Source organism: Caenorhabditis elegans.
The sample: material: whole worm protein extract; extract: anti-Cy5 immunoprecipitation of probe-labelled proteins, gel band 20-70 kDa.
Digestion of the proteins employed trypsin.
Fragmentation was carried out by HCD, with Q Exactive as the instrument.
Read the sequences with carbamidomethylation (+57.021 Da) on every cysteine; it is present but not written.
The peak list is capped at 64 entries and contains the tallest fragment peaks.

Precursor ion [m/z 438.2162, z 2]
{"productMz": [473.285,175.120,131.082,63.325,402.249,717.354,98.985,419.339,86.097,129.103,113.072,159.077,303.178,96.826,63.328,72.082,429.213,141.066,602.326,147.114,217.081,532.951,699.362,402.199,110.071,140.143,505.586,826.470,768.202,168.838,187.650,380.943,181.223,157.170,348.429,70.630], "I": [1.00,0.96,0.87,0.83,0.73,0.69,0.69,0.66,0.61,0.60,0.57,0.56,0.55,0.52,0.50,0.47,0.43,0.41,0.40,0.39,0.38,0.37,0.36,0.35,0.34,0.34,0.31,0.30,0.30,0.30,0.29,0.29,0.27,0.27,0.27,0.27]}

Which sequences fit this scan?
GTDEAVQR 99%

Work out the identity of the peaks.
72.082 is imm. V, 131.082 is a2, 141.066 is b2-H2O, 159.077 is b2, 175.120 is y1, 217.081 is int. TD, 303.178 is y2, 402.249 is y3, 429.213 is prec-H2O(2+), 473.285 is y4, 602.326 is y5, 717.354 is y6

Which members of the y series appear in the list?
y1, y2, y3, y4, y5 and y6.